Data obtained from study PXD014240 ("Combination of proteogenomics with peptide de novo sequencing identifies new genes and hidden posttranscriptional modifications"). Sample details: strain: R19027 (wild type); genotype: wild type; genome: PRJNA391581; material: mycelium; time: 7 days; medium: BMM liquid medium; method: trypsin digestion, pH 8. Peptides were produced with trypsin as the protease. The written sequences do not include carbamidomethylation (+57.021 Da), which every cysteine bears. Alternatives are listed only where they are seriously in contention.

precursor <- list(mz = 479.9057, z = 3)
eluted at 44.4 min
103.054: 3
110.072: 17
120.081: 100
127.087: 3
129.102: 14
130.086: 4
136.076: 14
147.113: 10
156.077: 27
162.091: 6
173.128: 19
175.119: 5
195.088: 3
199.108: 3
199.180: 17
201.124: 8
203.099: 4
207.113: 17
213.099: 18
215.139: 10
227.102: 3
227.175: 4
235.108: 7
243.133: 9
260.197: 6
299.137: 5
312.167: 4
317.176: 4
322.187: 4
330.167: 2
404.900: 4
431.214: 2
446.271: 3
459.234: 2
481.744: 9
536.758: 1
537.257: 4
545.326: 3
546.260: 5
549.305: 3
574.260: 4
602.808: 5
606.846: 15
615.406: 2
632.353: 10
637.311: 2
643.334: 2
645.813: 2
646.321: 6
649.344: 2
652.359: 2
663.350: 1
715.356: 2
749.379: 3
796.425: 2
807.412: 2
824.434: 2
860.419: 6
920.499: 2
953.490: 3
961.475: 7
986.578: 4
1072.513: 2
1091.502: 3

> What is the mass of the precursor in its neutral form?
1436.695 Da = 3 × (m/z − 1.00728).

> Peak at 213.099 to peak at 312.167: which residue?
gap=99.068; residue=valine (V); residue mass=99.068

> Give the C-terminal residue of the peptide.
Histidine, H.

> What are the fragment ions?
* 156.077 = y1
* 213.099 = y2
* 312.167 = y3
* 459.234 = y4
* 574.260 = y5
* 860.419 = y8
* 961.475 = y9
* 645.813 = y12++
* 235.108 = b2
* 195.088 = y2-H2O
* 1072.513 = y10-H2O
* 536.758 = y10-H2O++
* 637.311 = y12-NH3++
* 207.113 = a2
* 173.128 = int. SL-CO
* 201.124 = int. SL
* 215.139 = int. LE-CO
* 243.133 = int. LE
* 330.167 = int. SLE
* 431.214 = int. SLET
* 110.072 = imm H
* 120.081 = imm F

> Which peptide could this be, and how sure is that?
FSLETGTKDFVGH (0.99)

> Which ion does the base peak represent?
The annotation at m/z 120.081 is imm F, which stands for the immonium ion of phenylalanine.